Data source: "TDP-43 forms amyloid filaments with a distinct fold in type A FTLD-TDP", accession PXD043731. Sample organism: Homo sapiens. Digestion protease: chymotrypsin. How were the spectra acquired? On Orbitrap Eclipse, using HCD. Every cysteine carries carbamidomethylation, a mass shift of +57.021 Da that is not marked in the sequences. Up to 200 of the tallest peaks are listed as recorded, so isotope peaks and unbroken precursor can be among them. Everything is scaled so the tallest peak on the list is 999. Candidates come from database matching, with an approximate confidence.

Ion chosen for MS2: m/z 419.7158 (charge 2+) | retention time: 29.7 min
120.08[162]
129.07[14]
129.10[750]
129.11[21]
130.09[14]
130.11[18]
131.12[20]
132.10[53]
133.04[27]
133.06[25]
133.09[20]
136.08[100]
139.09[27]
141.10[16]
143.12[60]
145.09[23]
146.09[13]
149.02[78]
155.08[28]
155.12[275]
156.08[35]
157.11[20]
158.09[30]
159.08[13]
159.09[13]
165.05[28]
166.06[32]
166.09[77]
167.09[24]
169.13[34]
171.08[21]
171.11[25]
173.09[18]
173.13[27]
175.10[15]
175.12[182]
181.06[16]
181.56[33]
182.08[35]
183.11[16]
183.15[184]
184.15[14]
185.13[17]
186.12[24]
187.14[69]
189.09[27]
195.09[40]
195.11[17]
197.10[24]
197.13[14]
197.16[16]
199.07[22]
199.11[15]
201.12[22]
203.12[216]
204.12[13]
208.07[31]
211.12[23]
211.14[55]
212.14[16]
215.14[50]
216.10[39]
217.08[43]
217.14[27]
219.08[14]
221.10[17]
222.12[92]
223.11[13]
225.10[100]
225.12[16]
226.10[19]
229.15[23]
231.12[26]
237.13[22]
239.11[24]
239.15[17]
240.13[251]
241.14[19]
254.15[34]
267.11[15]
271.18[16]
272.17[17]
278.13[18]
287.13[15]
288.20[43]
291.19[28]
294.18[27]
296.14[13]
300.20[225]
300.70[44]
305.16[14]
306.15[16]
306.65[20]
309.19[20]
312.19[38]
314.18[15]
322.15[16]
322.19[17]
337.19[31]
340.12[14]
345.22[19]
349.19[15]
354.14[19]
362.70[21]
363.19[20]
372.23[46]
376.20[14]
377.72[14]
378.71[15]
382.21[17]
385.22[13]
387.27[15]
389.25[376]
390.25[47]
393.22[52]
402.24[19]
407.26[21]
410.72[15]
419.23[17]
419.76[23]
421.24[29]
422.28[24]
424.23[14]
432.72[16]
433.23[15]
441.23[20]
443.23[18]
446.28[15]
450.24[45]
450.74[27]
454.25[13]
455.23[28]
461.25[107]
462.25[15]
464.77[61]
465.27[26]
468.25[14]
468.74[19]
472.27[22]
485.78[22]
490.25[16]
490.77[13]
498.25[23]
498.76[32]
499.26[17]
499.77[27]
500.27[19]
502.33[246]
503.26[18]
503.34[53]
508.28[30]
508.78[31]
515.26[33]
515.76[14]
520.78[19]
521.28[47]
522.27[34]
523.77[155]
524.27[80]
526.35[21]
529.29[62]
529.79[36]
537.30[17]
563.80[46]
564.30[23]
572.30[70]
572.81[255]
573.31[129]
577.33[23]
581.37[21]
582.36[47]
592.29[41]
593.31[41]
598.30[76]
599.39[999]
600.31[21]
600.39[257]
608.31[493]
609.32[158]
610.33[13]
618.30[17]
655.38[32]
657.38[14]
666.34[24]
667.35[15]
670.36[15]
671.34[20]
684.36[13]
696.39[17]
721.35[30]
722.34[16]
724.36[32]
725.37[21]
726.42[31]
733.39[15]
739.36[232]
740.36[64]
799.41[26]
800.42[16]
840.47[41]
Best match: VMSQARF
P(correct): 0.98
Elemental formula: C36H59N11O10S
Precursor error: +0.4 ppm
Matched intensity: 16%
Source protein: PiggyBac transposable element-derived protein 5 (PGBD5, Q8N414)
Residues: 202-208
Protein's organism: Homo sapiens
Assignments:
- 608.31: y5
- 739.36: y6
- 203.12: a2
- 120.08: imm F
- 609.32: y5 iso1
- 166.09: y1
- 740.36: y6 iso1
- 393.22: y3
- 521.28: y4
- 721.35: y6-H2O
- 231.12: b2
- 129.11: imm R
- 322.19: y2
- 305.16: y2-NH3
- 376.20: y3-NH3
- 204.12: a2 iso1
- 610.33: y5 iso2